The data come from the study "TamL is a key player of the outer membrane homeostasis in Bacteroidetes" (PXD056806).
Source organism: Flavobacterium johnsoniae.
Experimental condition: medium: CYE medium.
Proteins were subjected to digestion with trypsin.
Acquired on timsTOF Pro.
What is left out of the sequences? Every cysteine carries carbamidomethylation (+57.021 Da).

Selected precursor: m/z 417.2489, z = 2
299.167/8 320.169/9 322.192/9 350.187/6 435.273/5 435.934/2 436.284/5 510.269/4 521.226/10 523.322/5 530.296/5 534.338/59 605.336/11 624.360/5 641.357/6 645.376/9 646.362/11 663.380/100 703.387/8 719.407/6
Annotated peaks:
322.192 → y2
435.273 → y3
534.338 → y4
663.380 → y5
645.376 → y5-H2O
646.362 → y5-NH3
641.357 → b6-H2O
Proposed sequence: GIEVIFR
Confidence: 99%
Close rivals: none found
Mods: none
Formula: C39H64N10O10
Error: +3.1 ppm
Matched intensity: 71%
Bond coverage: 4 of 6
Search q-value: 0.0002
Organism: Flavobacterium johnsoniae